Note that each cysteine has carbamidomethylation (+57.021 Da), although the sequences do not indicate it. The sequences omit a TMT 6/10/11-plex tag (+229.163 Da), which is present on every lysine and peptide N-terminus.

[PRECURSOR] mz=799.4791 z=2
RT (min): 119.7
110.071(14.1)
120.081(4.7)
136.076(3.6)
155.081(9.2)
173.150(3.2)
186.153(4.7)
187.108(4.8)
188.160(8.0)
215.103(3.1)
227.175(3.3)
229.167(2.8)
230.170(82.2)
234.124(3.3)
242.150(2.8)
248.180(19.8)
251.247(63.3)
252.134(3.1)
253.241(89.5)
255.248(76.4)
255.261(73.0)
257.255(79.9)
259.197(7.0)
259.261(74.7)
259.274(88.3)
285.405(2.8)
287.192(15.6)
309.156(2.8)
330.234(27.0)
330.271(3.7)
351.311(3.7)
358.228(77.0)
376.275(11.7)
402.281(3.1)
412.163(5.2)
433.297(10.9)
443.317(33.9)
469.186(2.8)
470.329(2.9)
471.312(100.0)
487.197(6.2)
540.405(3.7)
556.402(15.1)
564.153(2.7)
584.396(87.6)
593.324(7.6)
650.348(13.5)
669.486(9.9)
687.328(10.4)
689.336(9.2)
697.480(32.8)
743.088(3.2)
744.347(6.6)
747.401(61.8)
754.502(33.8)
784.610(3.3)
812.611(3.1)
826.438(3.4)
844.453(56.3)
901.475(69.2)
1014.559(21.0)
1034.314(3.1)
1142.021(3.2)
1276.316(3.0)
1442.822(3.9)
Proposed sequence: GALLLGPPGCGK
Certainty: almost certain, 99%
Lower-ranked matches: none in contention
Error: +0.6 ppm
Bond coverage: 11 of 11
Protein match: Spastic paraplegia 7 (MGAL_10B017210, A0A8B6HIH4)
Protein positions: 362-373
Residues the ladder does not order: none
Peaks accounted for: [(155.08, "int(GP)"), (227.18, "int(LL)"), (230.17, "whole tag"), (252.13, "int(GPP)"), (259.20, "a1"), (287.19, "b1"), (309.16, "int(GPPG)"), (330.23, "a2"), (358.23, "b2"), (376.28, "y1"), (412.16, "int(PPGC)"), (433.30, "y2"), (443.32, "a3"), (469.19, "int(PPGCG)"), (471.31, "b3"), (556.40, "a4"), (584.40, "b4"), (593.32, "y3"), (650.35, "y4"), (669.49, "a5"), (697.48, "b5"), (747.40, "y5"), (754.50, "b6"), (844.45, "y6"), (901.48, "y7"), (1014.56, "y8")]

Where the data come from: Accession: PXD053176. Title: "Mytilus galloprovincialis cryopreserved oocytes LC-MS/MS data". The specimen is from Mytilus galloprovincialis. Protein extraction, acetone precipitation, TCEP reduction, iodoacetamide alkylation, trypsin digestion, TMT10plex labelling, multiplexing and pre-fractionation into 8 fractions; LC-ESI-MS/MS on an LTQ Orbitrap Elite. Recorded for this sample: material: oocytes; multiplexed conditions: seawater control, DMSO 1.5 M, ethylene glycol 1.5 M, each cryoprotectant with flash freezing or monitored slow freezing; fraction: 8. For digestion, trypsin was used. Instrument: LTQ Orbitrap Elite.